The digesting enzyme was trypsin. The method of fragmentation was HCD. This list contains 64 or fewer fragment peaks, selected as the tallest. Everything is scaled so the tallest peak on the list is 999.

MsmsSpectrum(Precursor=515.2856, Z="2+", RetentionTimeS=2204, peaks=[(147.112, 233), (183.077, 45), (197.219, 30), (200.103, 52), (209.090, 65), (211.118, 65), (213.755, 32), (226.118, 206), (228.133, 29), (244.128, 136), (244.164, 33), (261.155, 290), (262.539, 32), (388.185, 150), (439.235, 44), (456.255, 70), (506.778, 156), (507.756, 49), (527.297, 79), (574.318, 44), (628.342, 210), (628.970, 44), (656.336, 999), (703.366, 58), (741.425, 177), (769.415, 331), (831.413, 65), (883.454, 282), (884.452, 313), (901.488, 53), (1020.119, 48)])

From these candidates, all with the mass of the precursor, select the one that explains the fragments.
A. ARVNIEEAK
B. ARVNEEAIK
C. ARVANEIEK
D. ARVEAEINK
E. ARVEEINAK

Best fit: D
The matched b and y ions number 3 for A, 3 for B, 3 for C, 9 for D and 5 for E.

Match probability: 0.99
Peaks accounted for:
y1 +K	147.11
y2 +N	261.16
y5 +AEI	574.32
y6 +E	703.37
b4	456.26
b5 +A	527.30
b6 +E	656.34
b7 +I	769.42
b8 +N	883.45
y2-17	244.13
b2-17	211.12
b4-17	439.24
a6	628.34
a7	741.43
prec-17^2	506.78
internal IN	228.13
b8+i	884.45